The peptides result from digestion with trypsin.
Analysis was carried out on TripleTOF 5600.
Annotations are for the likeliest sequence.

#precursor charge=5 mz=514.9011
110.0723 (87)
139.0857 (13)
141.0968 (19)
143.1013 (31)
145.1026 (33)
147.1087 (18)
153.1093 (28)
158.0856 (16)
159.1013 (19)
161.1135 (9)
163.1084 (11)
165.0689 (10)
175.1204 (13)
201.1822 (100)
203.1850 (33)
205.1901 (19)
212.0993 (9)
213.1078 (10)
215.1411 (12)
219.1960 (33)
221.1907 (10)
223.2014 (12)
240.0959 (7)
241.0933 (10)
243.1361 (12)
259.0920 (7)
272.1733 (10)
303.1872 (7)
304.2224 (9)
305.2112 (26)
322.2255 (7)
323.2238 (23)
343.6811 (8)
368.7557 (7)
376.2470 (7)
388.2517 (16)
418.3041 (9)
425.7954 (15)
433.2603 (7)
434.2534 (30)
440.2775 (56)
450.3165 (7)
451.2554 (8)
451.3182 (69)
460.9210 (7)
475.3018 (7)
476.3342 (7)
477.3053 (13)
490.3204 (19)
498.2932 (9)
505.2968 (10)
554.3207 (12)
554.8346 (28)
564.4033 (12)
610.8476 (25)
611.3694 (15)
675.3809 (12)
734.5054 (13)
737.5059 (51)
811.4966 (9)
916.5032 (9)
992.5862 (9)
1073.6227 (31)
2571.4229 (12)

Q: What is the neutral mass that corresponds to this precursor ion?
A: Neutral mass = 5 × (m/z − 1.00728) = 2569.469 Da.

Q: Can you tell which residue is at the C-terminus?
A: K, that is, lysine.

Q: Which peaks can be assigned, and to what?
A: whole tag 305.2112; b2(2+) 425.7954; y1 451.3182; b3(2+) 490.3204; b4(2+) 554.8346; y7(2+) 610.8476; y8(2+) 675.3809; b1 737.5059; y5 992.5862

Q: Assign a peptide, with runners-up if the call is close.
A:
1) [iTRAQ8plex]-K[iTRAQ8plex]LEELELDEQQRK[iTRAQ8plex] | highly likely